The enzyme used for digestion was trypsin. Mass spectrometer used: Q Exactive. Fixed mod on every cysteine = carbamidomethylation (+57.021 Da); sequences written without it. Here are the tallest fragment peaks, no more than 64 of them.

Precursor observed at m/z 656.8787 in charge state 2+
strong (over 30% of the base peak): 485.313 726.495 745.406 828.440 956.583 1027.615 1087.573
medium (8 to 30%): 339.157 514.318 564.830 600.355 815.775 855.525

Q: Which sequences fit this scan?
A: (ac)-AATATEKLPQLK - high, 99%

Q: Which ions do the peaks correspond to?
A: 485.31 [y4] | 514.32 [y9 2+] | 564.83 [y10 2+] | 600.36 [y11 2+] | 726.50 [y6] | 828.44 [b8] | 855.53 [y7] | 956.58 [y8] | 1027.62 [y9]

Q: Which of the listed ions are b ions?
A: b8.

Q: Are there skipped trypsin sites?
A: Count: 1. Location: after K7.

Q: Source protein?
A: UTP--glucose-1-phosphate uridylyltransferase 1 (UGP1, P57751), residues 2 to 13 (shared; other genes: 1).